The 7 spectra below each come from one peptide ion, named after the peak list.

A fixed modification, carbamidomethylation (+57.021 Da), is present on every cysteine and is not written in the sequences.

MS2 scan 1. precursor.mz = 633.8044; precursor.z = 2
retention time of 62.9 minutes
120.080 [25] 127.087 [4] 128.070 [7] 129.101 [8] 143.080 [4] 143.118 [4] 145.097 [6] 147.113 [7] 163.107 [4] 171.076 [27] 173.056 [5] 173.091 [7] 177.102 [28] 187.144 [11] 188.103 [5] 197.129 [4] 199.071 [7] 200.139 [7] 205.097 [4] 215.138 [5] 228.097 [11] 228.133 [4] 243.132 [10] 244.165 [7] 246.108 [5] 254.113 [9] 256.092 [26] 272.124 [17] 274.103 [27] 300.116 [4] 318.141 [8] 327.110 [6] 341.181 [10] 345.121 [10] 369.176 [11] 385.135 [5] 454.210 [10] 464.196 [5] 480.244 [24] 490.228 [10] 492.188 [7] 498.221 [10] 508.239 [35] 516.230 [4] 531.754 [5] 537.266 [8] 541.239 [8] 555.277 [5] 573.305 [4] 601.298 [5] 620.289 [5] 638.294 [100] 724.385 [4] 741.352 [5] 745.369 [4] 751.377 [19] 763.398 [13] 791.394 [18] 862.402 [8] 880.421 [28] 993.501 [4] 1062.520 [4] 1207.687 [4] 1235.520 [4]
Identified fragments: 638.294 y5; 880.421 y7; 274.103 b3; 256.092 b3-H2O; 120.080 F immonium; 751.377 y6; 187.144 int. TI-CO; 369.176 b4-H2O; 243.132 int. IE; 498.221 b5-H2O; 345.121 int. PSC; 454.210 y3; 862.402 y7-H2O; 541.239 y4; 129.101 y1-H2O; 492.188 int. PSCF; 147.113 y1; 327.110 int. PSC-H2O; 173.056 b2; 620.289 y5-H2O; 246.108 a3; 215.138 int. TI; 516.230 b5; 993.501 y8; 197.129 int. TI-H2O
Best match: DGTIEIPSCFK - 0.99
Order not shown by the fragments: D1-G2, C9-F10

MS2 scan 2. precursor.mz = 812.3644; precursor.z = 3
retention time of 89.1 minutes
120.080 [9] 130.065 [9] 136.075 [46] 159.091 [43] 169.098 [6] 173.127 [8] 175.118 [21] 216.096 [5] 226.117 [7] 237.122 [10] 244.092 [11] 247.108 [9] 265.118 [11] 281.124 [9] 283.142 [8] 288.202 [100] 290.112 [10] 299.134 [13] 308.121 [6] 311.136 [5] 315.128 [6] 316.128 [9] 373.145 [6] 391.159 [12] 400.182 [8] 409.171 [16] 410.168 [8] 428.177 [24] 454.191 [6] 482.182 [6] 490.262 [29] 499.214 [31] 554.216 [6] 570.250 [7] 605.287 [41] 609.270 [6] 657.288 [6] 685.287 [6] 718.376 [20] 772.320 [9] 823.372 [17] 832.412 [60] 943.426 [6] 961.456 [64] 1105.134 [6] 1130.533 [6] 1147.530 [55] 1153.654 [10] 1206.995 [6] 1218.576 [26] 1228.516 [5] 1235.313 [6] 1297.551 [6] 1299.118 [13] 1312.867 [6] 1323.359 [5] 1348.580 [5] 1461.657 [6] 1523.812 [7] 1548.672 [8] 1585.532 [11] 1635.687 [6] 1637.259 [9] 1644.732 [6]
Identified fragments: 288.202 y2; 961.456 y8; 832.412 y7; 1147.530 y9; 136.075 Y immonium; 159.091 W immonium; 605.287 y5; 499.214 int. PSNEA; 490.262 y4; 1218.576 y10; 428.177 int. YTY; 175.118 y1; 718.376 y6; 823.372 y14++; 409.171 b4; 299.134 int. PSN; 391.159 b4-H2O; 244.092 int. NE; 265.118 int. YT; 290.112 b3-H2O; 237.122 y4-NH3++; 316.128 int. WE; 120.080 F immonium; 281.124 int. PSN-H2O; 247.108 int. YT-H2O; 772.320 b7-H2O; 410.168 int. YTY-H2O; 1548.672 y13; 283.142 int. YF-CO; 1461.657 y12; 685.287 int. PSNEAW; 308.121 b3; 169.098 int. AP; 315.128 int. NEA; 554.216 b5-H2O; 216.096 int. NE-CO; 311.136 int. YF
Best match: GSYTYFAPSNEAWENLDSDIR - 0.99
Order not shown by the fragments: G1-Y3, Y5-A7, N10-E11, S18-D19

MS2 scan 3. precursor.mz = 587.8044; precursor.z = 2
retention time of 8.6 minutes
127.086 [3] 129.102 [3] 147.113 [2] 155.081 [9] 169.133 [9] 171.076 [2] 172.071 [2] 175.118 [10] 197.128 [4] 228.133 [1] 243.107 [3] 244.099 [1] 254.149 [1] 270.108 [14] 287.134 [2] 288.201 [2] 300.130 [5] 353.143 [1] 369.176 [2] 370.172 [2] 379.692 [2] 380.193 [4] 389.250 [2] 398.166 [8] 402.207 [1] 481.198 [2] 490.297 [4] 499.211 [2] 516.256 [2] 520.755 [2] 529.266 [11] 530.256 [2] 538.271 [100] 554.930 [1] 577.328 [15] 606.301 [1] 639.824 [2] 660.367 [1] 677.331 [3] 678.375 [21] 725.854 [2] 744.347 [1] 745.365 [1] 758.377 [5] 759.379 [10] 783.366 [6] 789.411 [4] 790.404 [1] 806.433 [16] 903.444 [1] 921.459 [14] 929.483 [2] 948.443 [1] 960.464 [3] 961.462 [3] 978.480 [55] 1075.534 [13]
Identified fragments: 538.271 y10++; 978.480 y9; 678.375 y6; 806.433 y7; 577.328 y5; 921.459 y8; 270.108 int. PGD; 1075.534 y10; 529.266 y10-H2O++; 175.118 y1; 155.081 int. PG; 169.133 a2; 398.166 int. PGDQ; 490.297 y4; 197.128 b2; 789.411 y7-NH3; 961.462 y9-NH3; 127.086 int. PG-CO; 960.464 y9-H2O; 389.250 y3; 369.176 b4; 499.211 int. PGDQT; 288.201 y2; 660.367 y6-H2O; 254.149 b3; 903.444 y8-H2O
Best match: VPGDQTSTTIR - 0.99
Order not shown by the fragments: none

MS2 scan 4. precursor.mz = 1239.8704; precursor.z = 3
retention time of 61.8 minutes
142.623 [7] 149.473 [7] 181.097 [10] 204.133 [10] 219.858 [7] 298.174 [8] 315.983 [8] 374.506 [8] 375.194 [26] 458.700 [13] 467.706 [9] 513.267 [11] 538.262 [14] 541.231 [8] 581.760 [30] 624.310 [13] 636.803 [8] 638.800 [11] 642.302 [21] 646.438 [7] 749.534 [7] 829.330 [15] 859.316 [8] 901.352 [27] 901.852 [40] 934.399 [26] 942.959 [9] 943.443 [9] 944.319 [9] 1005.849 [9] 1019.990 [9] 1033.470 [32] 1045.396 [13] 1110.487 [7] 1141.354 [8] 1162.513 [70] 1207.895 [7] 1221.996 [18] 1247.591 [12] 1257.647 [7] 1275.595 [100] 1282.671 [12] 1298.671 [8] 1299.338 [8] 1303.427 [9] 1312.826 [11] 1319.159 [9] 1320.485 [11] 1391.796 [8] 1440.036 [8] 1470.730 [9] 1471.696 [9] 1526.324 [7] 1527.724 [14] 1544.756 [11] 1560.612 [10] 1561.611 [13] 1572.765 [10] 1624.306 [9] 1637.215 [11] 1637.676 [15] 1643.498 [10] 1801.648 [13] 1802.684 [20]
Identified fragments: 1275.595 b12; 1162.513 b11; 901.852 y17++ isotope; 1033.470 b10; 581.760 b11++; 901.352 y17++; 934.399 b9; 375.194 y4; 1221.996 y23++; 829.330 y7; 538.262 y5; 458.700 b9-H2O++; 1561.611 y14 isotope; 1045.396 y9; 513.267 int. PTVSQ; 1572.765 b15; 1560.612 y14; 204.133 y2; 467.706 b9++; 298.174 int. PTV
Best match: RCSETGGSVVELPTVSQEPSGPSDSETDCMYGNGK - 0.90
Order not shown by the fragments: R1-V9, P13-V15, S16-E18, P19-G21, P22-E26, T27-D28, C29-M30, G32-N33, G34-K35

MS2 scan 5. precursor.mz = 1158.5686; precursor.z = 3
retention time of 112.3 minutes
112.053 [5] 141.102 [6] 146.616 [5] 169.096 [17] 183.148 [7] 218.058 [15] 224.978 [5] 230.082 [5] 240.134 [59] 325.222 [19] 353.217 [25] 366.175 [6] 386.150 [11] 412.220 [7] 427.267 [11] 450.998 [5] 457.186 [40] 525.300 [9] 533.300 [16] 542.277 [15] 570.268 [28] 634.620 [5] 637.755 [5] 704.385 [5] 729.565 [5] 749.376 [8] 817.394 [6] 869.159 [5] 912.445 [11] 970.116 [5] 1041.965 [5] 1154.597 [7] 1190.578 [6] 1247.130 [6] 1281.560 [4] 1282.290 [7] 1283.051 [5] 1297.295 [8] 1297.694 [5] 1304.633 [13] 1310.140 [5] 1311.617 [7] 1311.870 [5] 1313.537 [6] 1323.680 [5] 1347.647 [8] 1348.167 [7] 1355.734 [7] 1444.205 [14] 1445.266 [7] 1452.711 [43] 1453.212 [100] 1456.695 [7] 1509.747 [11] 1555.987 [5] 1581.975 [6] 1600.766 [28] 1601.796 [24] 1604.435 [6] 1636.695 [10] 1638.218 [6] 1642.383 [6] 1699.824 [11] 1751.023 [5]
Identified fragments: 1453.212 y26++ isotope; 240.134 int. PAA; 1452.711 y26++; 457.186 b5; 570.268 b6; 1600.766 y14; 353.217 int. PAAL; 533.300 y4; 542.277 a6; 218.058 b2; 1444.205 y26-NH3++; 386.150 b4; 912.445 y7; 1699.824 y15; 525.300 int. PLSNL; 1347.647 y24++; 749.376 y6; 412.220 int. PLSN; 1190.578 y21++; 1247.130 y22++
Best match: GCPAALPLSNLYETMGVVGSTTTQLYTDRTEK - 0.90
Order not shown by the fragments: G1-C2, P3-A4, P7-L8, S9-N10, Y12-V17, G19-L25, T27-D28, R29-K32

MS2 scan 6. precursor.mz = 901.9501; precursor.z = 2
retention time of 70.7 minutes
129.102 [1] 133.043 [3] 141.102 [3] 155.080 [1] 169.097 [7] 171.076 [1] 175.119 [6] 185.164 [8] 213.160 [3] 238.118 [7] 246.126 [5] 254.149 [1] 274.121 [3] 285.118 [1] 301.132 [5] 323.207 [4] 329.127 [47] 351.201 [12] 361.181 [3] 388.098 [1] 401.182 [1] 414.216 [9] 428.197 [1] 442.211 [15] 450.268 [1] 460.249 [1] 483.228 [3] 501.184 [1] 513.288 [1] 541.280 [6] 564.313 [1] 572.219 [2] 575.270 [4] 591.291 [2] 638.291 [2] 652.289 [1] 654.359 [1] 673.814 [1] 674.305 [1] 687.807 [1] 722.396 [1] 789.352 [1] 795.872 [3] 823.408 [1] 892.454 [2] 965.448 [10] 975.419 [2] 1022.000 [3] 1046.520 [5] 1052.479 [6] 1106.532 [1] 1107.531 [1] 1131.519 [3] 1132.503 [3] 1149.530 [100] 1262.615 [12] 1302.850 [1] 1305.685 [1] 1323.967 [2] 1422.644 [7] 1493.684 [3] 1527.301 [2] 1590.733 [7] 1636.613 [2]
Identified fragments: 1149.530 y10; 329.127 int. PAC; 442.211 int. IPAC; 1262.615 y11; 965.448 y8; 185.164 a2; 1422.644 y12; 1590.733 y14; 169.097 int. PA; 1052.479 y9; 175.119 y1; 541.280 b5; 246.126 int. CL-CO; 575.270 y10++; 133.043 C(cam) immonium; 141.102 int. PA-CO; 795.872 y14++; 274.121 int. CL; 1493.684 y13; 213.160 b2; 1132.503 y10-NH3; 361.181 y3; 483.228 y8++; 1131.519 y10-H2O; 591.291 y5; 460.249 y4; 513.288 a5; 654.359 b6
Best match: VIPACLPSPNYMVADR - 0.99
Order not shown by the fragments: V1-I2, P9-Y11, A14-D15

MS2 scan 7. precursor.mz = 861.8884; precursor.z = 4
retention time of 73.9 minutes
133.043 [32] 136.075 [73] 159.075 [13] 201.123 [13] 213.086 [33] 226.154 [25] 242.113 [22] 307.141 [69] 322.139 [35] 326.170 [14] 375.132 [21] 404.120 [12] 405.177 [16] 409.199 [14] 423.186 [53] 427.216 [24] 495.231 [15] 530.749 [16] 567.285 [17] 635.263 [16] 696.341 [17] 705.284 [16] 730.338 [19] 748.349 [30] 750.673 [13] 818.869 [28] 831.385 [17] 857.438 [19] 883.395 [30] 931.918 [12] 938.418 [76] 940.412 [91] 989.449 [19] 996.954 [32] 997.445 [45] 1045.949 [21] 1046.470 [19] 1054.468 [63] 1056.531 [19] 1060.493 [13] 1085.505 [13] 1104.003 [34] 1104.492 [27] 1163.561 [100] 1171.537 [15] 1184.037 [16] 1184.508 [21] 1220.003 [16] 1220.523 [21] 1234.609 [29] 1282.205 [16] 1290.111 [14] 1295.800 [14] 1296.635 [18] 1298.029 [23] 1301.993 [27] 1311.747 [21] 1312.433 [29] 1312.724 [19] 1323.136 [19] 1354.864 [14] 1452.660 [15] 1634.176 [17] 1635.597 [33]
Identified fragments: 1163.561 y9; 940.412 y15++; 938.418 y7; 136.075 Y immonium; 307.141 y2; 1054.468 y17++; 423.186 b4; 322.139 b3; 1104.003 y18++; 213.086 int. PD; 133.043 C(cam) immonium; 996.954 y16++; 883.395 y14++; 748.349 b7; 1234.609 y10; 818.869 y13++; 226.154 int. PK; 427.216 int. TPDI; 375.132 int. CVD; 1045.949 y17-NH3++; 1220.523 b12-H2O; 730.338 b7-H2O; 989.449 b10-H2O; 831.385 b8-H2O; 635.263 b6; 405.177 b4-H2O; 326.170 int. PDI; 1060.493 b11-H2O; 159.075 b2; 404.120 int. NEC
Best match: TGYTPDITGTACVDLNECNQAPKPCNFICK - 0.99
Order not shown by the fragments: T1-G2, P5-D6, T8-C12, C18-Q20, P22-K23, P24-I28, C29-K30

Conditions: The proteins underwent trypsin digestion. Instrument used: LTQ Orbitrap Velos.